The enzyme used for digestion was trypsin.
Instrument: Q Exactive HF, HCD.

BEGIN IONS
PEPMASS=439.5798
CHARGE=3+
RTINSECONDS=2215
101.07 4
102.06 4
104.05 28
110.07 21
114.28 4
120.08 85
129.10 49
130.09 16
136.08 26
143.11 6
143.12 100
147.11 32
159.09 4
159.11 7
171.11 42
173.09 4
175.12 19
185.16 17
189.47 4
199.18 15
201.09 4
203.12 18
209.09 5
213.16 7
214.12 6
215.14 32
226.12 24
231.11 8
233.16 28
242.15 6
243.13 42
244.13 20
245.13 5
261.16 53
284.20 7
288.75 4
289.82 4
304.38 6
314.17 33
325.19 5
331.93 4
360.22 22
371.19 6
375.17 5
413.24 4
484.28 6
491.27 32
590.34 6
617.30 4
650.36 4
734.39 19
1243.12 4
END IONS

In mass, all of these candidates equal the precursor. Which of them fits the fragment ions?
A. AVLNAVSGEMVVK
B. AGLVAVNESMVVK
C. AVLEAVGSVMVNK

Answer: C
Per candidate, the matched b and y ions number 3 for A, 2 for B and 10 for C.

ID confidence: 99%
Explained peaks:
147.11  y1
261.16  y2
360.22  y3
491.27  y4
590.34  y5
734.39  y7
171.11  b2
284.20  b3
413.24  b4
484.28  b5
129.10  y1-H2O
130.09  y1-NH3
244.13  y2-NH3
143.12  a2
173.09  int. EA-CO
185.16  int. VL-CO
201.09  int. EA
203.12  int. VM-CO
213.16  int. VL
214.12  int. VN
215.14  int. LE-CO
231.11  int. VM
243.13  int. LE
314.17  int. LEA
375.17  int. GSVM
102.06  imm. E
104.05  imm. M